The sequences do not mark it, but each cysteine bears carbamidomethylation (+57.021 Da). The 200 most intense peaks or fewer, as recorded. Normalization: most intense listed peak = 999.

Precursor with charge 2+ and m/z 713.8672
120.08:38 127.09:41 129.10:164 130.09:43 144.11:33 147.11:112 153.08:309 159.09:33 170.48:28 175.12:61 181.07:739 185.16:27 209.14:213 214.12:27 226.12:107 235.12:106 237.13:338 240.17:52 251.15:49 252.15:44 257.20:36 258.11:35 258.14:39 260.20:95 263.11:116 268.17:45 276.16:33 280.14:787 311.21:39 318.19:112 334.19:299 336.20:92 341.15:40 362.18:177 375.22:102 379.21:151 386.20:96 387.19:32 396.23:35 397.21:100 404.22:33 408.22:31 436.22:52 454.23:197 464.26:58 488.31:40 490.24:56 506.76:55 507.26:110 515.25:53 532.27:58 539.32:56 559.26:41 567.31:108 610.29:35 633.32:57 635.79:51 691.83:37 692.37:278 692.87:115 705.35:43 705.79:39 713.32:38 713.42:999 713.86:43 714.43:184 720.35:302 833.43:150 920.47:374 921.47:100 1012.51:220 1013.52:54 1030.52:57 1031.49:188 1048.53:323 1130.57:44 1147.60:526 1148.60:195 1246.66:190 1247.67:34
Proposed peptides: {"(carb)-HVVQSISTQQEK": 0.90}
PTMs: carbamylation on the N-terminus
Elemental formula: C59H99N19O22
Theoretical neutral mass: 1425.7212 Da
Intensity explained: 51%
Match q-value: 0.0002
Protein: ATP synthase peripheral stalk subunit b, mitochondrial (ATP5PB, P24539)
Location: 222-233
Taxon: Homo sapiens
Neutral mass: 1425.720 Da
Peak identities: 280.14 b2, 181.07 b1, 1147.60 y10, 920.47 y8, 1048.53 y9, 153.08 a1, 720.35 y6, 1148.60 y10 13C, 1246.66 y11, 1031.49 y9-NH3, 129.10 y1-H2O, 379.21 b3, 833.43 y7, 147.11 y1, 507.26 b4, 921.47 y8 13C, 386.20 y3-H2O, 532.27 y4, 633.32 y5, 1030.52 y9-H2O, 490.24 b4-NH3, 515.25 y4-NH3, 252.15 a2, 1130.57 y10-NH3, 130.09 y1-NH3, 258.14 y2-H2O, 258.11 internal-QE, 1247.67 y11 13C, 404.22 y3, 276.16 y2, 387.19 y3-NH3

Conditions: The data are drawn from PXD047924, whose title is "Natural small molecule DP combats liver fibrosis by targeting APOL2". The sample comes from Homo sapiens. Experimental condition: strain: LX-2; material: hepatic stellate cells (live-cell labeling); comparison: 10 µM DP-PT probe versus no-probe control. Enzyme used for proteolysis: trypsin. For these measurements the instrument was Q Exactive and fragmentation was done by HCD.